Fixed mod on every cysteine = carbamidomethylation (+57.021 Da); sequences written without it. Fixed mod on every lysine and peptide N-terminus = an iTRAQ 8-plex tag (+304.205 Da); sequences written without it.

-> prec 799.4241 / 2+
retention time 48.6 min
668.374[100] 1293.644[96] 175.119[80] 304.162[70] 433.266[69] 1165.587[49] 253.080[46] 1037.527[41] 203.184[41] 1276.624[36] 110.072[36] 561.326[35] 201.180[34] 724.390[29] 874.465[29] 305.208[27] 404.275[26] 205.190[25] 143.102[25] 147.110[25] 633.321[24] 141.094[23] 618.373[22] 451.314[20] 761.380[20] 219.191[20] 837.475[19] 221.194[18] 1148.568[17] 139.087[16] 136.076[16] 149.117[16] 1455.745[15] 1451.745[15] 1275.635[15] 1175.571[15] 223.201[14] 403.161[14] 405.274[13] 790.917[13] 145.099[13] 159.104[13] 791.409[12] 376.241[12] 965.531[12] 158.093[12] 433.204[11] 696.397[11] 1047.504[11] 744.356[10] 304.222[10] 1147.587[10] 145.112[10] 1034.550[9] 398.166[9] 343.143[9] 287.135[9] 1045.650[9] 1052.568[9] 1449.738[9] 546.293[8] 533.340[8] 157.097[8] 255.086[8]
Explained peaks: 175.12 y1; 304.16 y2; 433.20 y3; 546.29 y4; 633.32 y5; 761.38 y6; 874.47 y7; 1037.53 y8; 1165.59 y9; 433.27 b1; 561.33 b2; 724.39 b3; 837.48 b4; 965.53 b5; 1052.57 b6; 158.09 y1-NH3; 287.14 y2-NH3; 744.36 y6-NH3; 1147.59 y9-H2O; 1148.57 y9-NH3; 1034.55 b6-H2O; 405.27 a1; 533.34 a2; 696.40 a3; 790.92 precursor-NH3²⁺; 136.08 immonium Y
Peptide: QQYLQSIEER (confident, 99%)
Modifications: only the fixed ones
Intensity explained: 42%
Cleavages seen: 9 of 9
Measured neutral mass: 1596.834 Da

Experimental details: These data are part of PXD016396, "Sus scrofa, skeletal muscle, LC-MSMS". The sample is from Sus scrofa domesticus. Sample conditions: run type: fraction series; strain: Duroc x Landrace x Large White crossbred; material: longissimus dorsi skeletal muscle; multiplexed diets: control (1.31% lysine), lysine deficiency (0.83% lysine), lysine rescue, pooled reference; fraction: 10. Proteolysis: trypsin. Mass spectrometer: Orbitrap Fusion. Fragmentation method: HCD.